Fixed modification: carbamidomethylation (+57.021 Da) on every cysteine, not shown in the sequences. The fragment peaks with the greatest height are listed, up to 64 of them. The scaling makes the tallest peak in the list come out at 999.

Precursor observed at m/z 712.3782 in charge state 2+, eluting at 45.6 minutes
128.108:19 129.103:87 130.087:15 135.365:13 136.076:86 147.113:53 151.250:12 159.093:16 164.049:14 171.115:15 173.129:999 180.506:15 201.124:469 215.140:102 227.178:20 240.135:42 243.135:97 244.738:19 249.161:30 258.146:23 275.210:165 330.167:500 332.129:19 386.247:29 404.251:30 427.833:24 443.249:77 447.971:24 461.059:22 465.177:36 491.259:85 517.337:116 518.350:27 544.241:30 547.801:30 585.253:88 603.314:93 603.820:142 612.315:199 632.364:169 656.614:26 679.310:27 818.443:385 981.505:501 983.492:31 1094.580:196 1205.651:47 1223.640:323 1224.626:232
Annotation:
y1	147.113
y2	275.210
y3	404.251
y4	517.337
y5	632.364
y6	818.443
y7	981.505
y7²⁺	491.259
y8	1094.580
y8²⁺	547.801
y9	1223.640
y9²⁺	612.315
b2	201.124
b3	330.167
b4	443.249
y1-H2O	129.103
y1-NH3	130.087
y9-H2O²⁺	603.314
a2	173.129
internal-IE-CO	215.140
internal-EK-H2O	240.135
internal-IE	243.135
internal-EK	258.146
internal-YWD	465.177
internal-WDLE	544.241
imm Y	136.076
imm W	159.093
Rank 1: SIELYWDLEKK
Conf.: confident
Theoretical neutral mass: 1422.7395 Da
Error: +1.7 ppm
Cleavages seen: 9 of 10
Protein: Fibronectin type 3 and ankyrin repeat domains protein 1 (FANK1, Q8TC84)
Measured neutral mass: 1422.742 Da

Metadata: Material from Homo sapiens was analysed. Fragmented using HCD.